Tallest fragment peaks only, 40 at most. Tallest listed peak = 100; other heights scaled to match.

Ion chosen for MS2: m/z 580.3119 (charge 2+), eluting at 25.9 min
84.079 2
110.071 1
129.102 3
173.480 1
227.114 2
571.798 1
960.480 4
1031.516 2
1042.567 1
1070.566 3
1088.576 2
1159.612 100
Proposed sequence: KAFEKELSHA
Est. probability: 0.90
Modifications: none
Molecular formula: C52H82N14O16
Calculated mass: 1158.6033 Da
Share of listed intensity explained: 93%
Bond coverage: 4 of 9
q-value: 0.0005
Species: Homo sapiens
Observed mass: 1158.609 Da
Order not fixed by the main ion series: F3-S8
Annotation:
84.079 2 ?
110.071 1 imm. H
129.102 3 ?
173.480 1 ?
227.114 2 y2
571.798 1 precursor-NH3^2
960.480 4 y8
1031.516 2 y9
1042.567 1 a9
1070.566 3 b9
1088.576 2 ?
1159.612 100 precursor

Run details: Organism: Homo sapiens. Recorded for this sample: run type: fraction series; strain: SK-N-MC expressing HLA-A*02:01; material: cells; health: Ewing sarcoma; treatment: untreated; extract: HLA class I peptides (bb7.2 immunoprecipitation); fraction: 3. Protease treatment was omitted before the peptides were measured. The data come from Orbitrap Fusion.